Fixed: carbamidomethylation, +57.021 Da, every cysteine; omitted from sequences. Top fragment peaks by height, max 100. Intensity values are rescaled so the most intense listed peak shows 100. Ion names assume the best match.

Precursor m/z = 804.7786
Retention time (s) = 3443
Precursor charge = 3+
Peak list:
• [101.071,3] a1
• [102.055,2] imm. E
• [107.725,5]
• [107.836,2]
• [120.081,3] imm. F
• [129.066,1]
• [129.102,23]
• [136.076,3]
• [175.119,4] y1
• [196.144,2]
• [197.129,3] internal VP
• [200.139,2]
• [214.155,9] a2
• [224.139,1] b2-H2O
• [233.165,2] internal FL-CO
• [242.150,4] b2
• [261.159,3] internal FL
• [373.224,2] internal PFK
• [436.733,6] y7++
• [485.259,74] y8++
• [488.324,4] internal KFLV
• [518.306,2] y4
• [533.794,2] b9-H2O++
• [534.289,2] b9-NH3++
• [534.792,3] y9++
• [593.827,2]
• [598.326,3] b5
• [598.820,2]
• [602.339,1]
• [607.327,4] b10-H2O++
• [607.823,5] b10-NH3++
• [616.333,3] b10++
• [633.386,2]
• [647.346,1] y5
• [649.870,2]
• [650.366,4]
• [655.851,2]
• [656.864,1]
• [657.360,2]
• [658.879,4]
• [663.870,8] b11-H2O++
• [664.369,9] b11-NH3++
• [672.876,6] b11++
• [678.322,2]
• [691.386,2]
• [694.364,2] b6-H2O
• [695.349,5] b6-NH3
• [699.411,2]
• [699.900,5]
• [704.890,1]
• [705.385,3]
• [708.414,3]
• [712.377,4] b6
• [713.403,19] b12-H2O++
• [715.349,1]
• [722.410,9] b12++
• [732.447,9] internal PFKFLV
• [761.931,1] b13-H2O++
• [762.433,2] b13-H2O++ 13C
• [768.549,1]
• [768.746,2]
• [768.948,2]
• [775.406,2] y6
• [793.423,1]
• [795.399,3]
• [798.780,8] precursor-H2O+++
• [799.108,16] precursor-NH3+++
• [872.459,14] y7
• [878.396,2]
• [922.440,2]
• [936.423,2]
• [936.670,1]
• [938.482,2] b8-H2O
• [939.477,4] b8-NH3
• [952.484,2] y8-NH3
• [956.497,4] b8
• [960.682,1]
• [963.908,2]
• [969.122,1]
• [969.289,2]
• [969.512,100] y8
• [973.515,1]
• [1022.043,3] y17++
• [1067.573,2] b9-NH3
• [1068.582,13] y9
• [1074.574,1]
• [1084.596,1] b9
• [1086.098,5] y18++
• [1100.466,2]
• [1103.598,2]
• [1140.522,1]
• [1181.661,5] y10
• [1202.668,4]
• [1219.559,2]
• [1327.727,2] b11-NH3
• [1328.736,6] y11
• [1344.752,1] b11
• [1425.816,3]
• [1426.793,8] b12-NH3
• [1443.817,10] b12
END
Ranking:
- QIKNNNPFKFLVPPQESQKR (99%)
Modifications: none | Calculated monoisotopic mass: 2411.3074 Da | Precursor error: +2.7 ppm | Explained intensity: 78% | Cleavages seen: 14 of 19 | Order taken from the database: Q1-I2, P7-F8, S17-K19

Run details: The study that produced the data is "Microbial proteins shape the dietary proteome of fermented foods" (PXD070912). Digestion of the proteins employed trypsin. MS/MS on Orbitrap Exploris 480, fragmentation by HCD.